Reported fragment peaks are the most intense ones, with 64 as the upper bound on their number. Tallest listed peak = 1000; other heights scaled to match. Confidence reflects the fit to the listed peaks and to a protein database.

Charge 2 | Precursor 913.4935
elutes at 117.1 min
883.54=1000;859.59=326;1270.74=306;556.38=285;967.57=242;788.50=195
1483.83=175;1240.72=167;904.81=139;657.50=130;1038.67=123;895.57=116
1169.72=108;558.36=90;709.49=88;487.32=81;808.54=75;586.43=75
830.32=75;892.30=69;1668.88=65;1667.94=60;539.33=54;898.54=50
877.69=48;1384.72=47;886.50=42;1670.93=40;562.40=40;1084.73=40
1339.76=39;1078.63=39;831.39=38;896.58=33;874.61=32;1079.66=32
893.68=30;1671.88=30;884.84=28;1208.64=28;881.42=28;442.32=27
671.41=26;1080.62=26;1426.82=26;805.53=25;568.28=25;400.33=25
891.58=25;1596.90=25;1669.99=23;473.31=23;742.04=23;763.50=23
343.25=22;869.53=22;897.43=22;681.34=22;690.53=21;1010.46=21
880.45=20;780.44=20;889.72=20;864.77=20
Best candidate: [+229.1629]-IGSVAMAPQADNPLGR - secure
Chemical formula: C75[13C]4H133N22[15N]O24S
Theoretical neutral mass: 1824.9719 Da
Precursor mass error: +0.3 ppm
Intensity explained: 52%
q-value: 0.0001
Taxon: Homo sapiens
Fragment assignments: 859.59 -> b7 | 1270.74 -> b11 | 556.38 -> y5 | 967.57 -> y9 | 788.50 -> b6 | 1483.83 -> y15 | 1240.72 -> y12 | 904.81 -> parent-H2O^2 | 657.50 -> b5 | 1038.67 -> y10 | 1169.72 -> y11 | 558.36 -> a4 | 487.32 -> b3 | 586.43 -> b4 | 539.33 -> y5-NH3 | 1384.72 -> b12 | 1084.73 -> b9 | 1339.76 -> y13 | 442.32 -> y4 | 671.41 -> y6 | 1426.82 -> y14 | 400.33 -> b2 | 343.25 -> b1

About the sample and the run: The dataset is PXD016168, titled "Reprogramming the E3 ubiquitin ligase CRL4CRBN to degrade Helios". Origin (species): Homo sapiens. The sample: run type: fraction series; strain: Jurkat; material: cells; health: T-cell acute lymphoblastic leukemia cell line; time: 4 hours; tmt channels: vehicle (DMSO) x3, ALV1 1 µM, ALV2 1 µM; fraction: 21. Enzymatic digestion was performed using trypsin. MS2 spectra: CID, acquired on Orbitrap Fusion Lumos. Low-resolution MS/MS; allow 0.5 m/z on fragment masses.